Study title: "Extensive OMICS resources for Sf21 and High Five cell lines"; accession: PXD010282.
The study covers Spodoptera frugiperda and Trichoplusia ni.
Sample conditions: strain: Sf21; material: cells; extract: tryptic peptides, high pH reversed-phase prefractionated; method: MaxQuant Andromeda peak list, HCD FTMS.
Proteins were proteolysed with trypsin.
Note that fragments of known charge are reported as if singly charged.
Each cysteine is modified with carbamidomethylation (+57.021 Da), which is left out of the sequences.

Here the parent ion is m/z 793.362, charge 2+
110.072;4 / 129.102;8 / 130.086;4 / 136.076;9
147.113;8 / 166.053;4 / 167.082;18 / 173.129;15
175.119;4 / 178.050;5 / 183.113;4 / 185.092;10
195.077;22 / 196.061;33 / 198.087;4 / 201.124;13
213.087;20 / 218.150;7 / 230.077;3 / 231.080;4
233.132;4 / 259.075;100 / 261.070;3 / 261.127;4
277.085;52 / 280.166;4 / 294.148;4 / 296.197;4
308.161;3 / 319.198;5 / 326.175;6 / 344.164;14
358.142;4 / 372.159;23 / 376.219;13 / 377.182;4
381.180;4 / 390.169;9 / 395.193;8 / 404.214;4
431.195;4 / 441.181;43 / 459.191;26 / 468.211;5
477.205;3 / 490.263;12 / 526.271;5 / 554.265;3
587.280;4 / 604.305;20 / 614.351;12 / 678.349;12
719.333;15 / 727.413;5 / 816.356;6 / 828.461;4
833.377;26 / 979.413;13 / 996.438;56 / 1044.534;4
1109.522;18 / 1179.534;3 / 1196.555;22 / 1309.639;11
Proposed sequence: EM(ox)LSIYNDNNGTAK
Est. probability: 99%
Elemental formula: C65H104N18O26S
Bonds covered: 12 of 13
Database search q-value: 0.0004
Measured neutral mass: 1584.709 Da
Annotation: 259.08 b(2)-H2O, 996.44 y(9), 277.09 b(2), 833.38 y(8), 459.19 b(4)-H2O, 372.16 b(3)-H2O, 1196.56 y(11), 604.31 y(6), 213.09 b(2)-CH4SO, 1109.52 y(10), 719.33 y(7), 201.12 y(2)-NH3, 376.22 y(4), 979.41 y(9)-NH3, 490.26 y(5), 1309.64 y(12), 136.08 immonium Y, 390.17 b(3), 147.11 y(1), 129.10 y(1)-H2O, 218.15 y(2), 816.36 y(8)-NH3, 319.20 y(3), 130.09 y(1)-NH3, 261.13 M(ox)L internal, 233.13 M(ox)L-CO internal, 587.28 y(6)-NH3, 477.21 b(4), 230.08 ND internal, 1179.53 y(11)-NH3